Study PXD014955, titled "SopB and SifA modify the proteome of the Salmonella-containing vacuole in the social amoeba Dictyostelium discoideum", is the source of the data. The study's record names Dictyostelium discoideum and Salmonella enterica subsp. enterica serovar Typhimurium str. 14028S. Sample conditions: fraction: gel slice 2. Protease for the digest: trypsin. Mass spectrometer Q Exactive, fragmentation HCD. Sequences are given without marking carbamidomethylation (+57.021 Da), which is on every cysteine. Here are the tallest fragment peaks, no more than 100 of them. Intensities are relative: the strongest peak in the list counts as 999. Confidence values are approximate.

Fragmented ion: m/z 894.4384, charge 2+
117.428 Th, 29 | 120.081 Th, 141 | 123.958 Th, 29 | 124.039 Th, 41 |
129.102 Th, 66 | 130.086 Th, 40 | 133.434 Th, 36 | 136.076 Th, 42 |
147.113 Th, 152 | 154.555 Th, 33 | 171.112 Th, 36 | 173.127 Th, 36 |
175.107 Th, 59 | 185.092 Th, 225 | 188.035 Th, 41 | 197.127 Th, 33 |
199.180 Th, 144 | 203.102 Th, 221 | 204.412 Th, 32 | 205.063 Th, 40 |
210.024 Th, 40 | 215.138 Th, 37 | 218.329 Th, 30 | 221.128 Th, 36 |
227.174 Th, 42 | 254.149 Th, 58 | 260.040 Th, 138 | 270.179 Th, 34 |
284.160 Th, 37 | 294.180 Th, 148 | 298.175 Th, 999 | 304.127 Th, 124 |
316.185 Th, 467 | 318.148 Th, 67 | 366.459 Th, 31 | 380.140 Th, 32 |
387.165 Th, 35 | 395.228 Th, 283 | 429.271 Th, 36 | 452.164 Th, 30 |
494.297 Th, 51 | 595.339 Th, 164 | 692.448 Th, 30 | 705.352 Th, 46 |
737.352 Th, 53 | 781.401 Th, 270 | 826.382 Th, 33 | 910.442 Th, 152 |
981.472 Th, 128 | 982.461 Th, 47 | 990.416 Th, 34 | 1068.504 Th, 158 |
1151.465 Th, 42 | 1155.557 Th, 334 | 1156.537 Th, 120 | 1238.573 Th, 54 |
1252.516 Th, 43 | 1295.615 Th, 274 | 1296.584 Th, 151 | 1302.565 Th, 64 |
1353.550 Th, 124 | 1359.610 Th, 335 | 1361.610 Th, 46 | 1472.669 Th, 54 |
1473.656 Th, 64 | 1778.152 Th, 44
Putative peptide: TTIIGM[Oxidation]SSAEGETVTFK [very strong, 99%]
Calculated mass: 1786.8659 Da | Precursor mass error: -2.0 ppm | Explained intensity: 74% | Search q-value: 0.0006
Ions assigned:
120.081 F immonium
129.102 y1-H2O+
130.086 y1-NH3+
147.113 y1+
171.112 int(IG)
175.107 a2+
185.092 b2-H2O+
197.127 int(TI-H2O)
199.180 int(II-CO)
203.102 b2+
205.063 int(GM[Oxidation])
215.138 int(TI)
227.174 int(II)
294.180 y2+
298.175 b3-H2O+
316.185 b3+
318.148 int(IGM[Oxidation])
395.228 y3+
429.271 b4+
494.297 y4+
595.339 y5+
781.401 y7+
910.442 y8+
981.472 y9+
1068.504 y10+
1155.557 y11+
1295.615 y13-CH4SO+
1302.565 y12+
1359.610 y13+
1472.669 y14+